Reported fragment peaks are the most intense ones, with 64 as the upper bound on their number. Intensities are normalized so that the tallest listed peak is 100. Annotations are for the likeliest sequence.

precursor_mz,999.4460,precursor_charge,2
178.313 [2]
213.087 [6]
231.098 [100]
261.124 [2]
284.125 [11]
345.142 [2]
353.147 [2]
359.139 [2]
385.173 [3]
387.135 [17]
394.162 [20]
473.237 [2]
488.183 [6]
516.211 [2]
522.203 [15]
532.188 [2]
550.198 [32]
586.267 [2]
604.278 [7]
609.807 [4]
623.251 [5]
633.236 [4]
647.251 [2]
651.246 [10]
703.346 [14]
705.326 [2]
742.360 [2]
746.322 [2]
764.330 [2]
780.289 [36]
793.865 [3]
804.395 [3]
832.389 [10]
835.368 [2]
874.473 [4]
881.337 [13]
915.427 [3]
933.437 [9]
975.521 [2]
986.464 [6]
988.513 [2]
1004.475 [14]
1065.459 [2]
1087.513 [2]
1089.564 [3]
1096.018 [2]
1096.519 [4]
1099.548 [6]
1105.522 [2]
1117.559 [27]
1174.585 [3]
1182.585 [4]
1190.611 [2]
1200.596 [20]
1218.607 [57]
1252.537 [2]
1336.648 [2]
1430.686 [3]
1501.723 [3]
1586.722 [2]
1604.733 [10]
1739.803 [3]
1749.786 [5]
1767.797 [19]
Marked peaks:
y2: 231.098
b12: 1218.607
y7: 780.289
y5-H2O: 550.198
b11: 1117.559
b12-H2O: 1200.596
y3: 394.162
b17: 1767.797
int. PDAC: 387.135
b10: 1004.475
b7: 703.346
y8: 881.337
int. PDA: 284.125
b16: 1604.733
b8: 832.389
b9: 933.437
b6: 604.278
b11-H2O: 1099.548
y2-H2O: 213.087
b10-H2O: 986.464
b17-H2O: 1749.786
b12 2+: 609.807
b9-H2O: 915.427
b15: 1501.723
b16-H2O 2+: 793.865
a17: 1739.803
b14: 1430.686
a8: 804.395
int. TPDA: 385.173
a11: 1089.564
b5: 473.237
int. YP: 261.124
a12: 1190.611
b4: 345.142
b16-H2O: 1586.722
b6-H2O: 586.267
b15-H2O 2+: 742.360
int. PDACYP: 647.251
y10: 1065.459
Suggested sequence: GGETKMVETALTPDACYPD
Confidence: 0.99
Monoisotopic mass: 1996.8758 Da; Matched intensity: 85%; Taxon: Homo sapiens; Residues whose order the peaks leave open: G1-T4, P13-D14, P18-D19

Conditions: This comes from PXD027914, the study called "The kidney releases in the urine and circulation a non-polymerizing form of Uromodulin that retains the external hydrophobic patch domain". Species of origin: Homo sapiens. Recorded for this sample: method: Orbitrap Fusion Lumos, chymotrypsin digest, EThcD. Protease used: chymotrypsin. The fragmentation method was HCD.